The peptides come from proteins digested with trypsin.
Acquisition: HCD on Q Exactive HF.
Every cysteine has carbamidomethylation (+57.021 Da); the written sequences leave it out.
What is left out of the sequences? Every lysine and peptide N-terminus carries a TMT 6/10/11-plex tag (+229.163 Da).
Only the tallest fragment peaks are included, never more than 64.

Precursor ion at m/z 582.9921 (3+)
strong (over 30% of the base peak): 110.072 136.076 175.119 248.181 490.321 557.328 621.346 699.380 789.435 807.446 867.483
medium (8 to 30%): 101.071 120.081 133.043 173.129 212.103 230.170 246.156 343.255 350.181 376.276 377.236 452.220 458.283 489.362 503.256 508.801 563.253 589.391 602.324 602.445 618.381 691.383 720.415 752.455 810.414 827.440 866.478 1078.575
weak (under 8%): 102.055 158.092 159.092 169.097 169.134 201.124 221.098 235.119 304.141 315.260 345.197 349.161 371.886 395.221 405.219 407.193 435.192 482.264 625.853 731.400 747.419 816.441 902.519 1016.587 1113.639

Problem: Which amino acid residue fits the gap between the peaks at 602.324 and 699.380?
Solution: It works out to 97.056, which fits proline (P) (residue mass 97.053).

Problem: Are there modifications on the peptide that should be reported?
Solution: No reportable modification.

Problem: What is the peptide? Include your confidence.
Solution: DLYVSIQPVQEAR - very strong

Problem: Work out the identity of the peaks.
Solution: Q immonium at 101.071, E immonium at 102.055, Y immonium at 136.076, y1-NH3 at 158.092, y1 at 175.119, whole tag at 230.170, y2 at 246.156, b1 at 345.197, y7-H2O++ at 405.219, b2 at 458.283, y4 at 503.256, y5 at 602.324, b3 at 621.346, y6 at 699.380, b4 at 720.415, b5-H2O at 789.435, b5 at 807.446, y7-NH3 at 810.414, y7 at 827.440, b6-H2O at 902.519